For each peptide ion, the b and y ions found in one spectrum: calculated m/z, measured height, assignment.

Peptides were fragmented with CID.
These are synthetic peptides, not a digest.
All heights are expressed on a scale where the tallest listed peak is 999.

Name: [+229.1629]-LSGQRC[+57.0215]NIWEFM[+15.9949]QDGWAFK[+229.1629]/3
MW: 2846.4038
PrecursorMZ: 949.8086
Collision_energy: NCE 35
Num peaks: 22
376.276 176 y(1)
523.344 353 y(2)
579.816 118 b(8)^2
594.381 411 y(3)
672.856 118 b(9)^2
737.377 588 b(10)^2
771.467 59 b(5)
780.461 118 y(4)
810.911 411 b(11)^2
837.482 999 y(5)
884.429 118 b(12)^2
931.498 118 b(6)
1005.972 764 b(14)^2
1034.483 118 b(15)^2
1080.568 118 y(7)
1127.522 176 b(16)^2
1158.625 118 b(8)
1163.041 235 b(17)^2
1236.575 118 b(18)^2
1253.086 118 y(18)^2
1344.704 118 b(9)
1473.747 59 b(10)

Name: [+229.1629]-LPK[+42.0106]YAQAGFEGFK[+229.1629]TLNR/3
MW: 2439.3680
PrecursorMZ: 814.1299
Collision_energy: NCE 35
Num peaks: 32
343.254 130 b(1)
387.242 10 b(4)^2
503.294 30 y(4)
504.314 10 y(6)^2
522.308 30 b(7)^2
532.824 100 y(7)^2
610.413 50 b(3)
670.880 20 y(9)^2
699.391 30 y(10)^2
734.909 20 y(11)^2
773.476 50 b(4)
790.919 20 b(12)^2
798.938 50 y(12)^2
834.457 60 y(13)^2
844.513 40 b(5)
860.552 20 y(5)
915.989 100 y(14)^2
969.548 40 b(13)^2
972.572 30 b(6)
1001.041 30 y(15)^2
1020.072 20 b(14)^2
1043.609 30 b(7)
1049.568 999 y(16)^2
1064.641 50 y(7)
1076.614 20 b(15)^2
1100.630 20 b(8)
1133.635 90 b(16)^2
1193.684 20 y(8)
1376.741 30 b(10)
1397.774 30 y(10)
1468.811 20 y(11)
1596.870 10 y(12)

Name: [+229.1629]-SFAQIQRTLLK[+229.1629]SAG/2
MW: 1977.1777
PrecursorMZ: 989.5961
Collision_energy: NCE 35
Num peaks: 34
317.202 48 b(1)
459.795 12 y(7)^2
464.271 95 b(2)
530.809 36 b(7)^2
535.308 95 b(3)
537.845 24 y(8)^2
581.333 24 b(8)^2
591.366 274 y(4)
601.875 71 y(9)^2
637.875 36 b(9)^2
658.417 71 y(10)^2
663.366 226 b(4)
694.417 36 b(10)^2
704.450 190 y(5)
722.446 59 y(11)^2
757.964 119 y(12)^2
776.450 143 b(5)
817.534 178 y(6)
831.499 95 y(13)^2
873.046 999 b(11)^2
904.509 202 b(6)
916.562 892 b(12)^2
918.582 214 y(7)
952.080 856 b(13)^2
1060.610 59 b(7)
1074.683 83 y(8)
1161.658 36 b(8)
1202.742 95 y(9)
1274.742 83 b(9)
1315.826 95 y(10)
1387.826 297 b(10)
1443.885 59 y(11)
1514.922 71 y(12)
1661.990 48 y(13)

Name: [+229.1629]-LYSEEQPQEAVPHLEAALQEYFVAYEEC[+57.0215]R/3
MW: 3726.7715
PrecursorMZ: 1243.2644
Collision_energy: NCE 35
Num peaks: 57
414.171 41 y(6)^2
464.192 20 y(3)
506.318 41 b(2)
593.350 61 b(3)
683.293 61 y(10)^2
722.392 184 b(4)
756.298 224 y(5)
803.864 41 y(12)^2
827.335 285 y(6)
839.383 61 y(13)^2
851.435 102 b(5)
869.436 184 b(13)^2
874.901 82 y(14)^2
926.404 204 y(7)
939.422 102 y(15)^2
979.493 693 b(6)
990.499 326 b(15)^2
995.964 41 y(16)^2
1026.018 449 b(16)^2
1061.536 367 b(17)^2
1064.494 102 y(17)^2
1073.472 306 y(8)
1076.546 82 b(7)
1113.020 775 y(18)^2
1118.078 347 b(18)^2
1162.554 265 y(19)^2
1182.108 408 b(19)^2
1198.073 163 y(20)^2
1204.605 224 b(8)
1236.535 82 y(9)
1246.629 20 b(20)^2
1262.594 20 y(21)^2
1326.624 41 y(22)^2
1328.161 184 b(21)^2
1333.647 163 b(9)
1365.578 326 y(10)
1375.150 163 y(23)^2
1401.695 163 b(22)^2
1404.684 306 b(10)
1439.179 122 y(24)^2
1451.229 143 b(23)^2
1486.748 184 b(24)^2
1493.637 265 y(11)
1503.753 999 b(11)
1568.279 163 b(25)^2
1600.806 41 b(12)
1606.721 224 y(12)
1611.738 41 y(27)^2
1632.801 122 b(26)^2
1677.758 204 y(13)
1693.270 102 y(28)^2
1697.322 61 b(27)^2
1748.795 163 y(14)
1777.337 122 b(28)^2
1877.837 143 y(15)
1979.991 20 b(15)
1990.922 82 y(16)

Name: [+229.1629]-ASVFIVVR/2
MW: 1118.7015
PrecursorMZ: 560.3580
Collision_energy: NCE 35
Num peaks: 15
175.119 240 y(1)
274.187 40 y(2)
301.207 140 b(1)
317.208 50 y(5)^2
373.256 50 y(3)
388.239 130 b(2)
486.340 80 y(4)
487.308 220 b(3)
633.408 200 y(5)
634.376 639 b(4)
732.477 140 y(6)
747.460 999 b(5)
819.509 440 y(7)
846.529 919 b(6)
945.597 420 b(7)

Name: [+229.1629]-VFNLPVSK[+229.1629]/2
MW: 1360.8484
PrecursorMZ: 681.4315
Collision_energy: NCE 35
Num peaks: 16
329.239 190 b(1)
330.218 30 y(4)^2
376.276 120 y(1)
443.782 20 y(6)^2
463.308 180 y(2)
476.307 130 b(2)
562.376 80 y(3)
590.350 460 b(3)
659.429 999 y(4)
703.434 480 b(4)
772.513 150 y(5)
800.487 20 b(5)
886.556 160 y(6)
899.555 80 b(6)
986.587 80 b(7)
1033.624 360 y(7)

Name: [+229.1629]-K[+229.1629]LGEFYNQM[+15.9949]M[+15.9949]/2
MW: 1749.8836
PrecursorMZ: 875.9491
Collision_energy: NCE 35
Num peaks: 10
587.428 333 b(1)
655.879 333 b(7)^2
700.512 166 b(2)
719.908 999 b(8)^2
793.426 999 b(9)^2
886.576 333 b(4)
1033.645 333 b(5)
1196.708 333 b(6)
1310.751 333 b(7)
1438.809 333 b(8)

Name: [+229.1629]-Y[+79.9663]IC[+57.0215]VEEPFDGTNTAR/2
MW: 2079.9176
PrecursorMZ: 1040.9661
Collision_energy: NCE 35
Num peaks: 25
461.247 20 y(4)
473.200 180 b(1)
489.736 20 y(9)^2
586.284 120 b(2)
618.778 20 y(11)^2
619.316 999 y(6)
734.343 60 y(7)
746.315 80 b(3)
748.328 20 y(13)^2
804.870 30 y(14)^2
845.383 150 b(4)
881.411 50 y(8)
974.426 410 b(5)
978.464 749 y(9)
1103.468 699 b(6)
1107.506 230 y(10)
1200.521 20 b(7)
1236.549 130 y(11)
1335.618 70 y(12)
1347.589 60 b(8)
1462.616 639 b(9)
1495.648 90 y(13)
1519.638 20 b(10)
1608.732 60 y(14)
1906.813 30 b(14)

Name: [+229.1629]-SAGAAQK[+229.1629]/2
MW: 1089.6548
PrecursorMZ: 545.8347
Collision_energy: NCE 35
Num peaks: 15
317.202 629 b(1)
323.708 20 y(4)^2
352.219 40 y(5)^2
376.276 949 y(1)
387.737 70 y(6)^2
388.239 460 b(2)
445.261 360 b(3)
504.334 749 y(2)
516.298 739 b(4)
575.371 669 y(3)
587.335 559 b(5)
646.409 290 y(4)
703.430 999 y(5)
715.394 559 b(6)
774.467 909 y(6)

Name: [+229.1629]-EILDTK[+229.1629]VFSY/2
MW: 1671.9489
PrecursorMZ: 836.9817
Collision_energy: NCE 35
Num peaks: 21
359.213 250 b(1)
416.182 20 y(3)
472.297 200 b(2)
515.250 10 y(4)
544.795 20 y(7)^2
579.860 460 b(6)^2
585.381 150 b(3)
601.337 20 y(8)^2
629.395 529 b(7)^2
657.879 30 y(9)^2
700.408 999 b(4)
702.929 599 b(8)^2
746.445 330 b(9)^2
801.456 120 b(5)
872.508 80 y(5)
973.556 719 y(6)
1088.583 180 y(7)
1158.714 30 b(6)
1201.667 200 y(8)
1257.782 20 b(7)
1314.751 160 y(9)